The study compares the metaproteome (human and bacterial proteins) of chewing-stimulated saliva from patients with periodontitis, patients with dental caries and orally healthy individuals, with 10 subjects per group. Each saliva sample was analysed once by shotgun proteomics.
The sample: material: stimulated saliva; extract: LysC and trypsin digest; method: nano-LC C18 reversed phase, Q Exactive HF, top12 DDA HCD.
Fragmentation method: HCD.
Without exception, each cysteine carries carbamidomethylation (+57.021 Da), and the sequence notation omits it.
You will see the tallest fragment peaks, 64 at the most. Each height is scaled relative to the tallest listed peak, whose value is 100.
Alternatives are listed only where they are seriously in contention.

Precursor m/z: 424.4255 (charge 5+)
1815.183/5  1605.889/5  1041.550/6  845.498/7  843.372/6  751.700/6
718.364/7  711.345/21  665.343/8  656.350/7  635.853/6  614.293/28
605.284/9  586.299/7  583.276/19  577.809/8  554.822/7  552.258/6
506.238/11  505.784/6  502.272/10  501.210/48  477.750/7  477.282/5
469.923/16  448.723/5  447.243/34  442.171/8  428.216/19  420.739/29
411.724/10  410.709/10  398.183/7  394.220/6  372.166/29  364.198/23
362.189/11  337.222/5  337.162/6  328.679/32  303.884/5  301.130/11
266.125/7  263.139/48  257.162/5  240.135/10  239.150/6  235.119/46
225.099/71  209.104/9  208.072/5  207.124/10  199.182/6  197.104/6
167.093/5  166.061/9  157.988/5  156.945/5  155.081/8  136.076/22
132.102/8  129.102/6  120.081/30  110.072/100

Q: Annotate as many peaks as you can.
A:
110.072,imm(H)
120.081,imm(F)
136.076,imm(Y)
155.081,internal-PG
197.104,a(2)
207.124,internal-PH-CO
209.104,internal-AH
225.099,b(2)
235.119,internal-PH
257.162,internal-QK
263.139,y(2)
266.125,internal-HQ
301.130,internal-HY
328.679,y(5)^2+
337.162,internal-AHQ
364.198,y(6)^2+
372.166,b(3)
394.220,internal-HQK
398.183,internal-PHY
420.739,y(7)^2+
469.923,y(12)^3+
477.282,y(8)^2+
501.210,b(4)
502.272,y(13)^3+
506.238,b(8)^2+
552.258,internal-PHYPG
583.276,b(10)^2+
586.299,a(5)
614.293,b(5)
635.853,y(11)^2+
656.350,y(5)
665.343,internal-PHYPGL
711.345,b(6)

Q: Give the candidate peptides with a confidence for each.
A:
1. SHFELPHYPGLLAHQKPF | 0.99

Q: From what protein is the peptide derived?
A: Mucin-7 (MUC7, Q8TAX7), residues 41 to 58.

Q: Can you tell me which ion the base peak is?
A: Peak m/z 110.072 -> imm(H): the immonium ion of histidine.

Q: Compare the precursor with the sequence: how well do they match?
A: The calculated m/z is 424.4242, so the error is +3.0 ppm.

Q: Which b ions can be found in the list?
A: b2, b3, b4, b5, b6, b8 and b10.